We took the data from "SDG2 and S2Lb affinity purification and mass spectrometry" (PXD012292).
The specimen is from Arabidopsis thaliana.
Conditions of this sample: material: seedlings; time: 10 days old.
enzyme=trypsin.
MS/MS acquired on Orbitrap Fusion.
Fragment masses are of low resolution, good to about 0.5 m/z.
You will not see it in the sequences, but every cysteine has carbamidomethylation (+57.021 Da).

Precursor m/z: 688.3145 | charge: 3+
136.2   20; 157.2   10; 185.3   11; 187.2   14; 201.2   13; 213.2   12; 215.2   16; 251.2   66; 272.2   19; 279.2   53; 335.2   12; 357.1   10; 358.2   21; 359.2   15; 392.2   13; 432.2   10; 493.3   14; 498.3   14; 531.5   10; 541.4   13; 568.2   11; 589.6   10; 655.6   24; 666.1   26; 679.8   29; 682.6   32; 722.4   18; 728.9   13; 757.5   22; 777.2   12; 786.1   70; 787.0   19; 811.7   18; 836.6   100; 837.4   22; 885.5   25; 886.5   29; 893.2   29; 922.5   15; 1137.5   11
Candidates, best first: {"DYLTGGFTANTSLSHYCR": "99%"}
Elemental formula: C89H131N25O30S; Calculated monoisotopic mass: 2061.9214 Da; Precursor mass error: +0.1 ppm; Bonds covered: 11 of 17; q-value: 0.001; Protein match: Ribulose bisphosphate carboxylase large chain (rbcL, O03042); Residues: 268-285; Precursor neutral mass: 2061.922 Da; Stretches of unproven order: D1-Y2, T8-A9, N10-T11, S12-L13, S14-H15, C17-R18
Fragment annotation:
136.2   20 (imm(Y)); 157.2   10 (y1-H2O); 185.3   11 (unknown); 187.2   14 (unknown); 201.2   13 (unknown); 213.2   12 (unknown); 215.2   16 (unknown); 251.2   66 (a2); 272.2   19 (unknown); 279.2   53 (b2); 335.2   12 (y2); 357.1   10 (unknown); 358.2   21 (unknown); 359.2   15 (unknown); 392.2   13 (b3); 432.2   10 (unknown); 493.3   14 (b4); 498.3   14 (y3); 531.5   10 (unknown); 541.4   13 (unknown); 568.2   11 (unknown); 589.6   10 (unknown); 655.6   24 (y11^2); 666.1   26 (unknown); 679.8   29 (unknown); 682.6   32 (parent-H2O^3); 722.4   18 (y5); 728.9   13 (y12^2); 757.5   22 (y13^2); 777.2   12 (unknown); 786.1   70 (y14^2); 787.0   19 (unknown); 811.7   18 (unknown); 836.6   100 (y15^2); 837.4   22 (unknown); 885.5   25 (unknown); 886.5   29 (unknown); 893.2   29 (y16^2); 922.5   15 (y7); 1137.5   11 (y9)